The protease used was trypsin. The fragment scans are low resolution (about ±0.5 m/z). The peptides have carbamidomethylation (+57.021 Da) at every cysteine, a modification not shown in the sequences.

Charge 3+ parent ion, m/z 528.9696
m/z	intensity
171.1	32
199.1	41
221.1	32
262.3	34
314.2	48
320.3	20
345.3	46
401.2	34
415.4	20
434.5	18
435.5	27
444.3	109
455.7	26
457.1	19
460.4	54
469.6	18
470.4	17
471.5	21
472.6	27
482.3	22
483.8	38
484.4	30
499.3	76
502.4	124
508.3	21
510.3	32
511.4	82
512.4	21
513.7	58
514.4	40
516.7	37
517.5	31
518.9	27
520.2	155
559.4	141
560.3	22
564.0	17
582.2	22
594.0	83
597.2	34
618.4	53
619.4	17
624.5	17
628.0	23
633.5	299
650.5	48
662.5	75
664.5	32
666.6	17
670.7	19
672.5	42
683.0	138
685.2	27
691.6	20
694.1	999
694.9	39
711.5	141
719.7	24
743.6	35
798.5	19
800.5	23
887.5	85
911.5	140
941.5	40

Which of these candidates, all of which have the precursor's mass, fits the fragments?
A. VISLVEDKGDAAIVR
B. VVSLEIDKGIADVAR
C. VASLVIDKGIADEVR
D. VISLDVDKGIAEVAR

B. For the b and y ions, the match counts are 7 for A, 12 for B, 7 for C and 4 for D.

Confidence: secure
Identified fragments: {"171.1": "a_2", "199.1": "b_2", "345.3": "y_3", "460.4": "y_4", "471.5": "b_9++", "510.3": "b_5-H2O", "594.0": "y_11++", "650.5": "y_12++", "694.1": "y_13++", "743.6": "y_14++", "941.5": "b_9"}